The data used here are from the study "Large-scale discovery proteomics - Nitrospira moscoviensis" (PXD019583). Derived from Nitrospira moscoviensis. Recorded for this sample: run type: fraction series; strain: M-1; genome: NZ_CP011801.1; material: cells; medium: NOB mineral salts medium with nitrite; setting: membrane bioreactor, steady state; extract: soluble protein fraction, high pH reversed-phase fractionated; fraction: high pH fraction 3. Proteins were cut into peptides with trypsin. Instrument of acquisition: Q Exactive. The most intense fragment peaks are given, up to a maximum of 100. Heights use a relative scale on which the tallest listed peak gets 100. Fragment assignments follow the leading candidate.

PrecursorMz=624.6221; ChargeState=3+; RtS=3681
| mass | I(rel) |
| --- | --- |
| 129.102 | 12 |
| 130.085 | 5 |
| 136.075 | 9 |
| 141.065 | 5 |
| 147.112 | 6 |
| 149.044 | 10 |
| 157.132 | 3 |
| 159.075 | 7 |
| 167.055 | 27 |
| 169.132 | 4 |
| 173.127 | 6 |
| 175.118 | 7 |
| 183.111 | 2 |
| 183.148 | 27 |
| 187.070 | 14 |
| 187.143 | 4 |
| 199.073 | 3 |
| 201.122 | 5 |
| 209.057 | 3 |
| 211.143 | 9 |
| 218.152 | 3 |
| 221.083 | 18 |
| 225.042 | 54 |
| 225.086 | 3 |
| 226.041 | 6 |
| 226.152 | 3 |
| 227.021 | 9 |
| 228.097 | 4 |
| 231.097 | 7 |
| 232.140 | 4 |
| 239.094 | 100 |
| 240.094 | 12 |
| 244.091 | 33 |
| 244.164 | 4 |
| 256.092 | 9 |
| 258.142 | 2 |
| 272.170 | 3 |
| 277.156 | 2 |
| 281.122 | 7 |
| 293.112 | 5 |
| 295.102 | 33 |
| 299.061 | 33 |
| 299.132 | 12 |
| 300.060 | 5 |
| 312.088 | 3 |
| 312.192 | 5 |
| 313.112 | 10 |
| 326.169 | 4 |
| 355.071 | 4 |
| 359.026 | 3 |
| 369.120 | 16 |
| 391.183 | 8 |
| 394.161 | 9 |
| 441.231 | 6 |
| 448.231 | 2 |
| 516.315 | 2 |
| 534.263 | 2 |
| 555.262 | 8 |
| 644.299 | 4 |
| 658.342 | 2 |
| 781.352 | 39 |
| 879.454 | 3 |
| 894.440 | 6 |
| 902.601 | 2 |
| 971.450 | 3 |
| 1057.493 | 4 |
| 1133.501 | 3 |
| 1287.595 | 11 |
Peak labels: 136.075 imm Y | 159.075 a2 | 175.118 y1 | 187.070 b2 | 232.140 y2 | 244.091 b3 | 312.192 int(PIT) | 391.183 y7++ | 394.161 int(TEY) | 441.231 int(PITE) | 555.262 y5 | 644.299 y11++ | 781.352 y7 | 894.440 y8 | 1057.493 y9 | 1287.595 y11
Call: ADGMPITEYLPEGHEGR (confidence 99%)
Modified residues: none; Calculated monoisotopic mass: 1870.8520 Da; Precursor mass error: -4.0 ppm; Matched intensity: 25%; Bonds covered: 9 of 16; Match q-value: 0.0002; Taxon: Nitrospira moscoviensis; Measured neutral mass: 1870.844 Da; Residues whose order the peaks leave open: A1-D2, M4-I6, T7-E8, P11-E12, G13-E15